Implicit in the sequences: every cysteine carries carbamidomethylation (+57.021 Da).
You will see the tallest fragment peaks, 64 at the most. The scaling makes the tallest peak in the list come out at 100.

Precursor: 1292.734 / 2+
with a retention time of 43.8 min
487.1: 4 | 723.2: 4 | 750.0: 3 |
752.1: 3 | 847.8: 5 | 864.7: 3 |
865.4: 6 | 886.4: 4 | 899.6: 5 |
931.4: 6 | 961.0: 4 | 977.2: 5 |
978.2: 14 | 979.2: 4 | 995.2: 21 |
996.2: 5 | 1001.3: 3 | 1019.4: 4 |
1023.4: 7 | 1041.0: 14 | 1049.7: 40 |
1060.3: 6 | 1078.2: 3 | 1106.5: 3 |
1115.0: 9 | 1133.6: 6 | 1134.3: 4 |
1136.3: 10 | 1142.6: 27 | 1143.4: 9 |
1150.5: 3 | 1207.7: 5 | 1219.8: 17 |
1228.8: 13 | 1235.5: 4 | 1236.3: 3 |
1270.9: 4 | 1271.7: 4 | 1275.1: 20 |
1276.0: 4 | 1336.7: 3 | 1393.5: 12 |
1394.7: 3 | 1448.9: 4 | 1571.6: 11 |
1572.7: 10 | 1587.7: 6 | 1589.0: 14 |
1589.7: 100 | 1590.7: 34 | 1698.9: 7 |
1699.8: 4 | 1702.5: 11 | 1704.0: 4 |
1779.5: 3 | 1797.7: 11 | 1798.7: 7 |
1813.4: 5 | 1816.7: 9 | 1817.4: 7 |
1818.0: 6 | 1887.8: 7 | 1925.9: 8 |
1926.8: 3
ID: IGNAMPLANIPVGTVIHNIETKPGK
Confidence: 99%
Alternative assignments: -
Mods: none
Elemental formula: C115H194N32O33S
Intensity explained: 67%
Cleavages seen: 17 of 24
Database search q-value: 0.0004
From protein: Large ribosomal subunit protein uL2 (rplB, A0A2T5IPC1)
Location: 126-150
Observed mass: 2583.453 Da
Residues the ladder does not order: I1-G2, P6-L7, P11-V12, N18-I19, E20-K22, P23-G24
Marked peaks: y(15) at 1589.7; y(20)^2 at 1049.7; y(15) 13C at 1590.7; b(22)^2 at 1142.6; b(10) at 995.2; b(24)^2 at 1219.8; b(10)-NH3 at 978.2; y(13) at 1393.5; y(15)-H2O at 1571.6; y(16) at 1702.5; y(15)-H2O 13C at 1572.7; y(10) at 1136.3; y(21)^2 at 1115.0; y(17) at 1816.7; b(19) at 1925.9; y(9) at 1023.4; y(18) at 1887.8; b(17) at 1698.9; b(9)-NH3 at 865.4; y(23)^2 at 1207.7; b(10) 13C at 996.2; y(8) at 886.4; y(11) at 1235.5; b(17) 13C at 1699.8; b(10)-NH3 13C at 979.2; b(5) at 487.1; y(11) 13C at 1236.3; y(12) at 1336.7; y(13) 13C at 1394.7; y(22)^2 at 1150.5; b(19) 13C at 1926.8

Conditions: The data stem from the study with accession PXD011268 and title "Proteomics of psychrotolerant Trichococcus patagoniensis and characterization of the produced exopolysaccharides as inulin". The origin of the sample is Trichococcus patagoniensis. Experimental condition: strain: DSM 18806T; material: cells; treatment: growth at 0 °C; extract: French press lysate, in-gel tryptic digest; fraction: gel slice c. For digestion, trypsin was used. Which instrument and fragmentation? LTQ Orbitrap and CID. MS2 resolution: low (0.5 m/z tolerance).